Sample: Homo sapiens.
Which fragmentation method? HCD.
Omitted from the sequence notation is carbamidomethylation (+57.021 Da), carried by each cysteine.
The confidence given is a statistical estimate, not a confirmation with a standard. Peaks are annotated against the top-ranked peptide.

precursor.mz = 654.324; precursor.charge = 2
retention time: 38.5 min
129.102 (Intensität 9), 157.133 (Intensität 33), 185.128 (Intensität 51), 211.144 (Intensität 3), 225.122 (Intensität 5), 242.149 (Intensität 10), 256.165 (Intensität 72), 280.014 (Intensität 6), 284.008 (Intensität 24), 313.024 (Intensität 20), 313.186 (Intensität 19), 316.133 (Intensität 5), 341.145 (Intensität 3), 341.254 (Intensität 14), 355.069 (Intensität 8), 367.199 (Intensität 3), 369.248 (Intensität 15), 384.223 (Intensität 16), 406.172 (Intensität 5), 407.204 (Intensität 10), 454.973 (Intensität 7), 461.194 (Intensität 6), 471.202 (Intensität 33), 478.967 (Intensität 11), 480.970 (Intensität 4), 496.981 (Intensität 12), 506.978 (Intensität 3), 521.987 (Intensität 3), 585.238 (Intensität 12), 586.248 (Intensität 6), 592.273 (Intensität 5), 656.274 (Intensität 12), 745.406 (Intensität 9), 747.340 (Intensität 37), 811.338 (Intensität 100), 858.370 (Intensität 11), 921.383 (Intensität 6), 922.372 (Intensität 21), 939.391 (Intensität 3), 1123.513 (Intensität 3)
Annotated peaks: 471.20 y4; 585.24 y5 +N; 811.34 y7 +PE; 406.17 y7^2+; 939.39 y8 +Q; 1123.51 y10 +AL; 185.13 b2 +AI; 256.17 b3 +A; 369.25 b4 +L; 407.20 y4-CH4SO; 747.34 y7-CH4SO; 921.38 y8-H2O; 922.37 y8-NH3; 461.19 y8-H2O^2+; 157.13 a2; 341.25 a4; 242.15 int(LQ); 313.19 int(ALQ); 316.13 int(PM(+15.99)A); 341.15 int(PEN)
Top hit: AIALQPENPM(+15.99)AH
Posterior probability: 99%
Mods: oxidation on M10 | Elemental formula: C56H90N16O18S | Theoretical neutral mass: 1306.6340 Da | Observed mass: 1306.633 Da | Order not fixed by the main ion series: A1-I2, P6-E7, P9-H12